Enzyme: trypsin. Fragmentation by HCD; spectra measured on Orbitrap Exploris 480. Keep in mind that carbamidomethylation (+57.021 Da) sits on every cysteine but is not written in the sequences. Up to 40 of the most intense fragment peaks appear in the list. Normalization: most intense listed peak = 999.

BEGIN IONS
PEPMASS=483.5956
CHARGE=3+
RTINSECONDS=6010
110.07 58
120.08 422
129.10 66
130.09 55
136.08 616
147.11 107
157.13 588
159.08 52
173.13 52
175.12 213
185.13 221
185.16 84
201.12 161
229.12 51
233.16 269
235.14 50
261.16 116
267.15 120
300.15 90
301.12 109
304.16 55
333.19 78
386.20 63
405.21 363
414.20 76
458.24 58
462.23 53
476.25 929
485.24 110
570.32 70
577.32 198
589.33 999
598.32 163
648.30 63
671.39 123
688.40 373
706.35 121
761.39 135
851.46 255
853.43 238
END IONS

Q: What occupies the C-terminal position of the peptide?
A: The residue is arginine (R).

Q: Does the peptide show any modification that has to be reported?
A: Negative.

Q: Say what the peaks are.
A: 175.12 = y1, 304.16 = y2, 405.21 = y3, 476.25 = y4, 589.33 = y5, 688.40 = y6, 851.46 = y7, 185.13 = b2, 300.15 = b3, 485.24 = b6, 598.32 = b7, 761.39 = b8, 458.24 = y4-H2O, 157.13 = a2, 570.32 = a7, 201.12 = internal-LD-CO, 229.12 = internal-LD, 301.12 = internal-DAGG, 136.08 = immonium Y

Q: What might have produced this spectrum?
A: {"ALDAGGLYVIATER": 0.99}

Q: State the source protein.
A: Protein translocase subunit SecA (secA, Q1MB97, Rhizobium johnstonii), residues 544 to 557; the same sequence is also encoded elsewhere (other genes: 1).

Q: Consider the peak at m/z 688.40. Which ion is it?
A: The identity of the m/z 688.40 peak is y6: the last 6 residues (VIATER), charge 1+.